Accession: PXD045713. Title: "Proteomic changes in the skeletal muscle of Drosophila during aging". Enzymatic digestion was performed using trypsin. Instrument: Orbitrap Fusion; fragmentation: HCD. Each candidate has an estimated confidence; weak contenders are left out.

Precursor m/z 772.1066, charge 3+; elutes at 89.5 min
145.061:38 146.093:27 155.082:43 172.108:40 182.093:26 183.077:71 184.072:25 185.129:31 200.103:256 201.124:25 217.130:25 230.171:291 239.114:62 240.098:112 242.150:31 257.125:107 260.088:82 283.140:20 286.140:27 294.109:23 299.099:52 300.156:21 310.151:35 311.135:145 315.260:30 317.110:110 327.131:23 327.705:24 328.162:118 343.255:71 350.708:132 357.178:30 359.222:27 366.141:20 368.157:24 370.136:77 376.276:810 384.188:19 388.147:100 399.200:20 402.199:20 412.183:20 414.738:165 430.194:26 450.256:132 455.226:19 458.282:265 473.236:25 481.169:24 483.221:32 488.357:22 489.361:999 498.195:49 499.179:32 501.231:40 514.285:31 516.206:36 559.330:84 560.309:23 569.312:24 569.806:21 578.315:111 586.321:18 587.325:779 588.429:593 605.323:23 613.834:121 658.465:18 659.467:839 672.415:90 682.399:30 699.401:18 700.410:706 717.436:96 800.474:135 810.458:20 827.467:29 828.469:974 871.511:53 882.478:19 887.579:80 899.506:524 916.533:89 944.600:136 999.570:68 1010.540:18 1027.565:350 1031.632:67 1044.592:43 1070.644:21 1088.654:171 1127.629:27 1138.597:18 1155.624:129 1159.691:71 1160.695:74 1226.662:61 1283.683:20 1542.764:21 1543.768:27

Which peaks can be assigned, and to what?
ion	m/z
y1 +K(tmt)	376.276
y2 +L	489.361
y3 +V	588.429
y4 +A	659.467
y6 +DI	887.579
y7 +G	944.600
y8 +S	1031.632
y9 +G	1088.654
y10 +A	1159.691
b1 +(tmt)-L	343.255
b2 +D	458.282
b3 +E	587.325
b4 +L	700.410
b5 +Q	828.469
b6 +A	899.506
b7 +Q	1027.565
b8 +Q	1155.624
b9 +A	1226.662
b10 +G	1283.683
b13 +SGD	1542.764
y9-H2O	1070.644
y12-H2O²⁺	699.401
b3-H2O	569.312
b4-H2O	682.399
b5-H2O	810.458
b6-NH3	882.478
b7-NH3	1010.540
b8-NH3	1138.597
a1	315.260
a3	559.330
a4	672.415
a5	800.474
a6	871.511
a7	999.570
a8	1127.629
int GS	145.061
int QA-CO	172.108
int IA	185.129
int QA	200.103
int LQ	242.150
int QQ	257.125
int SGD	260.088
int GDI	286.140
int DIA	300.156
int GSGD	317.110
int QAQ	328.162
int GDIA	357.178
int AQQA	399.200
tag ion	230.171
y10 isotope	1160.695
b13 isotope	1543.768

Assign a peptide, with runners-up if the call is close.
(tmt)-LDELQAQQAGSGDIAVLK(tmt)
Estimated confidence: 99%
Could also be: none close